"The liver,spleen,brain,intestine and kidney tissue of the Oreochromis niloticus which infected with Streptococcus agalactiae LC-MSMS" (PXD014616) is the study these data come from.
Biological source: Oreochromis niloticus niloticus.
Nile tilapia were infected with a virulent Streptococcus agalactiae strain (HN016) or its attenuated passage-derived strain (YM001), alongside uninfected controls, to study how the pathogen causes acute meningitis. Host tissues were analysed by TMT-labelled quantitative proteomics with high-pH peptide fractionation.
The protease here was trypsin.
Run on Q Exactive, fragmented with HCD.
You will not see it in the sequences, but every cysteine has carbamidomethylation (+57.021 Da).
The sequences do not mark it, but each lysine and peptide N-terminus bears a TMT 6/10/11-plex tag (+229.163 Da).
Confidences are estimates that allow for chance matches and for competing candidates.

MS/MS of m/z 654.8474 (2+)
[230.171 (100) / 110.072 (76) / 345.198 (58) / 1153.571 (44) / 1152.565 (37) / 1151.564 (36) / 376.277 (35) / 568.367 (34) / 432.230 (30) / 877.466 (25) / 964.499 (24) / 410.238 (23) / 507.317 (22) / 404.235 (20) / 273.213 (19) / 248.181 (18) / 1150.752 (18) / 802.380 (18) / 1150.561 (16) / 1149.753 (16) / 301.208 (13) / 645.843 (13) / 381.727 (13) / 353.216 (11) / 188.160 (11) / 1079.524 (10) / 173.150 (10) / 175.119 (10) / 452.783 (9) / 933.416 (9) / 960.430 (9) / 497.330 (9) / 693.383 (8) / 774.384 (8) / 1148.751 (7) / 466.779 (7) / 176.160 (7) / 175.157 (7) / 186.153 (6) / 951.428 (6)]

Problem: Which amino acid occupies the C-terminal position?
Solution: Lysine, i.e. K.

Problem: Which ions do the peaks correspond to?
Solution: 376.277 [y1 +K], 507.317 [y2 +M], 693.383 [y4 +GE], 877.466 [y6 +PS], 964.499 [y7 +S], 345.198 [b1 +D], 432.230 [b2 +S], 802.380 [b6], 933.416 [b7 +M], 404.235 [a2], 774.384 [a6], 645.843 [prec-H2O++], 230.171 [whole tag]

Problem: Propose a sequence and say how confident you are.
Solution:
#1 DSPSGEMK, probability 0.99

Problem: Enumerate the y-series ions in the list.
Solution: y1, y2, y4, y6 and y7.